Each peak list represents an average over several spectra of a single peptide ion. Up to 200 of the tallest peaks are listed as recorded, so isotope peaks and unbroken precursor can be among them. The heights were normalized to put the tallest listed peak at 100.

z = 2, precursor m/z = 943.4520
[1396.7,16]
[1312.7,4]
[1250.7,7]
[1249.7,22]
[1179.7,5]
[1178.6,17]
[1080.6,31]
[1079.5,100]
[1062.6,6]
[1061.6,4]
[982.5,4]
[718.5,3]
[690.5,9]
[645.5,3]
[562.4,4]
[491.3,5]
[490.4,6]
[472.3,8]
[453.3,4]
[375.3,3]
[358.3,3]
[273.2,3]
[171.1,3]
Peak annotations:
690.5 b7-H2O
982.5 y8
1061.6 y9-H2O
1062.6 y9-NH3
1079.5 y9
1080.6 y9 iso1
1178.6 y10
1179.7 y10 iso1
1249.7 y11
1250.7 y11 iso1
1396.7 y12 or b13
Best candidate: TLAGFFAVPFTDEEEGR - 90%
Modified residues: none
Order not shown by the fragments: T1-F6, F10-R17

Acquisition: The biological material was derived from Zea mays. Peptide fragmentation: HCD. Expect fragment mass errors of up to 0.5 m/z.